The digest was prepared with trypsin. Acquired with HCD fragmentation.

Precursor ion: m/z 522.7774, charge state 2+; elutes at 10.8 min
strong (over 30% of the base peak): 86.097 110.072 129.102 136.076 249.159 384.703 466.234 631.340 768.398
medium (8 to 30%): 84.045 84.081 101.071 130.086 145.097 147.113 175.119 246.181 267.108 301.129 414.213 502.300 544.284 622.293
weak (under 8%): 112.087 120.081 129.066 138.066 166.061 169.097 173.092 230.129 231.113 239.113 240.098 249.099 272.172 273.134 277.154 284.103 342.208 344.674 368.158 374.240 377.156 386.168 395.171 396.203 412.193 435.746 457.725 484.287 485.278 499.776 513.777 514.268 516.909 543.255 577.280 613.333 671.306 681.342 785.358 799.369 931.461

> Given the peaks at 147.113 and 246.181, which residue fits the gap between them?
gap=99.068; residue=valine (V); residue mass=99.068

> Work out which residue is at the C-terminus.
K, lysine.

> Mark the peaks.
  147.113 y1 +K
  246.181 y2 +V
  374.240 y3 +Q
  502.300 y4 +Q
  631.340 y5 +E
  768.398 y6 +H
  384.703 y6^2
  931.461 y7 +Y
  466.234 y7^2
  277.154 b2 +IY
  414.213 b3 +H
  543.255 b4 +E
  799.369 b6 +QQ
  129.102 y1-18
  130.086 y1-17
  484.287 y4-18
  613.333 y5-18
  457.725 y7-17^2
  396.203 b3-18
  249.159 a2
  514.268 precursor-17^2
  239.113 int. HE-28
  249.099 int. HE-18
  267.108 int. HE
  273.134 int. YH-28
  301.129 int. YH
  368.158 int. EQQ-18
  386.168 int. EQQ
  84.045 immonium E-18
  84.081 immonium K-17
  86.097 immonium L/I
  101.071 immonium Q
  110.072 immonium H
  136.076 immonium Y

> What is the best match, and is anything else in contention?
IYHEQQVK, probability 0.99

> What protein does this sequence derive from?
Telomere-associated protein RIF1 (RIF1, Q5UIP0), residues 2360 to 2367.

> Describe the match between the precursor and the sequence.
The calculated value is m/z 522.7773, and the resulting error is +0.2 ppm.

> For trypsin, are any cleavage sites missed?
Count: 0.

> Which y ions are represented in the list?
y1, y2, y3, y4, y5, y6 and y7.